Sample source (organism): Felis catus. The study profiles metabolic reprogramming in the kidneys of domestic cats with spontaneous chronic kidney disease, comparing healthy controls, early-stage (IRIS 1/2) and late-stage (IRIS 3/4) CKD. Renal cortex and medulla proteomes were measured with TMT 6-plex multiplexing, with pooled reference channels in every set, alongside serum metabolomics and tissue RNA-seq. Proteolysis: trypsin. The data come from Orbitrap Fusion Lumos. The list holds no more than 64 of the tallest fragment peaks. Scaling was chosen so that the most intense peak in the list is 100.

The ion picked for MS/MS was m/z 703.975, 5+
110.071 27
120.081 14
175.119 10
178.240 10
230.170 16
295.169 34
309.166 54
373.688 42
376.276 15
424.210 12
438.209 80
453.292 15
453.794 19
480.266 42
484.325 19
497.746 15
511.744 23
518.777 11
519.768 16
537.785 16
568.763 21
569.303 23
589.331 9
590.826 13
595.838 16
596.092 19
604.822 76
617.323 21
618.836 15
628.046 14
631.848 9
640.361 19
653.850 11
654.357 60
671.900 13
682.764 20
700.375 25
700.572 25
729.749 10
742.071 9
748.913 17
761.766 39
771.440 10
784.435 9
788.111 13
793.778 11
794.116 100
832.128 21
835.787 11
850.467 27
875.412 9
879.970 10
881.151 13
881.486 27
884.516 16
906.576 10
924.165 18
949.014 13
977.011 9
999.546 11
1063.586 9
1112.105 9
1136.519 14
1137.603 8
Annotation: y1 175.119; y4 484.325; y7 771.440; y8 884.516; y9 999.546; y13 2+ 850.467; y16 3+ 761.766; y17 3+ 794.116; y18 3+ 832.128; y19 3+ 881.151; y20 3+ 924.165; b2 480.266; b3 617.323; b3 2+ 309.166; b4 2+ 373.688; b5 875.412; b5 2+ 438.209; b6 2+ 511.744; b7 1136.519; b7 2+ 568.763; a3 589.331; p-H2O 5+ 700.375; p-NH3 5+ 700.572; imm. H 110.071; imm. F 120.081; tag ion 230.170; y19 3+ iso1 881.486
Sequence: (tmt)-SYHEEFNPPK(tmt)EPMK(tmt)DDITGEPLVR
Certainty: 99%
Competing matches: none close
Mods: a TMT 6/10/11-plex tag on the N-terminus, a TMT 6/10/11-plex tag on K10 and a TMT 6/10/11-plex tag on K14
Theoretical neutral mass: 3514.8375 Da
Matched intensity: 54%
Backbone bonds with an ion: 13 of 23
Precursor neutral mass: 3514.839 Da